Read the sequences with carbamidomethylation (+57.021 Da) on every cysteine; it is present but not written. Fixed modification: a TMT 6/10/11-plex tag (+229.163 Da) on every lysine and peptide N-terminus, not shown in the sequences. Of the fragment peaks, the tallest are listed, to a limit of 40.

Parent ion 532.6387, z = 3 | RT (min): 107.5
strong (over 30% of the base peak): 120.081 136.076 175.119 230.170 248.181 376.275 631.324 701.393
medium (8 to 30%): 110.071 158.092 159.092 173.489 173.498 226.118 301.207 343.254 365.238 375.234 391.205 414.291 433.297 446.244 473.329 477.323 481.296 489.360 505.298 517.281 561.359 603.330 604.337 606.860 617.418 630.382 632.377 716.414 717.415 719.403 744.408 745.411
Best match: ALFSQTSSAVSLR, very strong
Precursor error: +3.8 ppm; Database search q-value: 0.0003; Neutral mass: 1594.894 Da; Residues the ladder does not order: S4-T6, S8-V10, S11-L12
Assigned peaks: Imm-F (120.081), y1-NH3 (158.092), y1 (175.119), intact tag (230.170), b1 (301.207), y3 (375.234), b2 (414.291), b3 (561.359), b4-H2O (630.382), y6 (632.377), y7-H2O (701.393), y7 (719.403)

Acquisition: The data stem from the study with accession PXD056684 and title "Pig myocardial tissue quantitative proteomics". This sample is of Sus scrofa domesticus origin. Digestion enzyme: trypsin. Instrument: Orbitrap Fusion; fragmentation: HCD.